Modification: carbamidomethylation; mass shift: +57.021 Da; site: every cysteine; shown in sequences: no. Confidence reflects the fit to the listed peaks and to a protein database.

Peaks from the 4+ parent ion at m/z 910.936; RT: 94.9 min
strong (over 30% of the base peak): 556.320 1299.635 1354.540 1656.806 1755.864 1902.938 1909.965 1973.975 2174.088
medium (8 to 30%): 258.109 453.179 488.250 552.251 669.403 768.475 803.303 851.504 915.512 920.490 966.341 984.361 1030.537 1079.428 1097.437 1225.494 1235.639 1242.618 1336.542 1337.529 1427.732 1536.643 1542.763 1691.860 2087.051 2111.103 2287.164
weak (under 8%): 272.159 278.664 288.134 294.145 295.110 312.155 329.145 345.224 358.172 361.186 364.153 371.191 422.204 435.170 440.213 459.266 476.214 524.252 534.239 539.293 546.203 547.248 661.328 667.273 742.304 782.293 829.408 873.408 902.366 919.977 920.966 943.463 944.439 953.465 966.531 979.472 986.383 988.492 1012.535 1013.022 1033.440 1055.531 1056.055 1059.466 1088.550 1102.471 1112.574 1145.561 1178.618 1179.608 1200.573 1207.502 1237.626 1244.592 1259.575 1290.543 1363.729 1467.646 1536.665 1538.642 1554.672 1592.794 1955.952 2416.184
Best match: GTFM(ox)VDDSDLQEISLAFVNDKGPDDM(ox)VLPNGLR
Reliability: 99%
PTMs: oxidation on M4 and oxidation on M26
Formula: C156H246N40O56S2
Share of listed intensity explained: 86%
Neutral mass: 3639.715 Da
Peak labels: 345.224 = y3; 459.266 = y4; 556.320 = y5; 278.664 = y5²⁺; 669.403 = y6; 768.475 = y7; 915.512 = y8; 1030.537 = y9; 1145.561 = y10; 1242.618 = y11; 1299.635 = y12; 1427.732 = y13; 1542.763 = y14; 1656.806 = y15; 1755.864 = y16; 1902.938 = y17; 1973.975 = y18; 2087.051 = y19; 2174.088 = y20; 2287.164 = y21; 2416.184 = y22; 453.179 = b4; 552.251 = b5; 667.273 = b6; 782.293 = b7; 984.361 = b9; 1097.437 = b10; 1225.494 = b11; 1354.540 = b12; 1467.646 = b13; 1554.672 = b14; 539.293 = y5-NH3; 851.504 = y8-CH4SO; 966.531 = y9-CH4SO; 1012.535 = y9-H2O; 1178.618 = y11-CH4SO; 1235.639 = y12-CH4SO; 1363.729 = y13-CH4SO; 1592.794 = y15-CH4SO; 1691.860 = y16-CH4SO; 943.463 = y17-NH3²⁺; 1909.965 = y18-CH4SO; 1955.952 = y18-H2O; 288.134 = b3-H2O; 435.170 = b4-H2O; 488.250 = b5-CH4SO; 534.239 = b5-H2O; 966.341 = b9-H2O; 1033.440 = b10-CH4SO; 1079.428 = b10-H2O; 1207.502 = b11-H2O; 1290.543 = b12-CH4SO; 1336.542 = b12-H2O; 1337.529 = b12-NH3; 1536.643 = b14-H2O; 524.252 = a5; 258.109 = internal QE; 272.159 = internal SLA; 295.110 = internal FM(ox); 329.145 = internal VND; 358.172 = internal NDK; 361.186 = internal FVN; 371.191 = internal LQE; 476.214 = internal FVND

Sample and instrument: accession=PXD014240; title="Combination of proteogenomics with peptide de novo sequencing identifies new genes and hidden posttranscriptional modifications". Organism(s): Sordaria macrospora. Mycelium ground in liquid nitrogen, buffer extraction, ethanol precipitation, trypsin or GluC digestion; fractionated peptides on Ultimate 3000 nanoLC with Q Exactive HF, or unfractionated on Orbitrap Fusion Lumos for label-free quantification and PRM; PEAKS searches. Sample conditions: strain: R19027 (wild type); genotype: wild type; genome: PRJNA391581; material: mycelium; time: 7 days; medium: BMM liquid medium; method: trypsin digestion, pH 8. The peptides result from digestion with trypsin.